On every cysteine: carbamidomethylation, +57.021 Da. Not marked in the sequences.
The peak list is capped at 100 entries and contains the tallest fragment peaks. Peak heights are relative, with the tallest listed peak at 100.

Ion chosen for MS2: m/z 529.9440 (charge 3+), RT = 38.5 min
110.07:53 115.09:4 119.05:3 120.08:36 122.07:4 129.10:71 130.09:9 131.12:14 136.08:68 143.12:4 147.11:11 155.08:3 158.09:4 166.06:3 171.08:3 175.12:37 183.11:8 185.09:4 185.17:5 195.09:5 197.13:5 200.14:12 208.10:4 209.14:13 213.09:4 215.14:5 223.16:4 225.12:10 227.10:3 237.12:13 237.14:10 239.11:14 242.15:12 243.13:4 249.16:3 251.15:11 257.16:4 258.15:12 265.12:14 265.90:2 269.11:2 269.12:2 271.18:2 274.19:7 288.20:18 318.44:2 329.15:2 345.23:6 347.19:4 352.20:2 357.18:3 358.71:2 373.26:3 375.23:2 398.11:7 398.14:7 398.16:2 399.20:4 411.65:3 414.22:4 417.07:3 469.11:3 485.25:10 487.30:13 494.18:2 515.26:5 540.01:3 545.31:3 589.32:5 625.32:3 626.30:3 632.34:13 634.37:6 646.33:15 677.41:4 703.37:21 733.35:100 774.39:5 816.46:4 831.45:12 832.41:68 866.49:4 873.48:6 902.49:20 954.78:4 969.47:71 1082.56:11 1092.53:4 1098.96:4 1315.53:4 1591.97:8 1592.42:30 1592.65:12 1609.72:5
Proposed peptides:
1) IQTYIHVSN(+0.98)GEAVR	probable, 95%
Calculated mass: 1586.8053 Da
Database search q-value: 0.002
Precursor neutral mass: 1586.810 Da
Peak identities:
733.35	y7
969.47	y9
832.41	y8
136.08	immonium Y
175.12	y1
265.12	internal-TY
237.12	internal-TY-CO
209.14	internal-HV-CO
242.15	b2
251.15	internal-IH
1082.56	y10
485.25	y9²⁺
237.14	internal-HV
225.12	b2-NH3
274.19	y2
345.23	y3
515.26	internal-TYIH
223.16	internal-IH-CO
158.09	y1-NH3
414.22	internal-YIH
257.16	y2-NH3
357.18	internal-GEAV

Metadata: The sample originates from Schistosoma mansoni. The sample: material: esophageal fragment; time: adult, 45 days after mouse infection. Digestion enzyme: trypsin.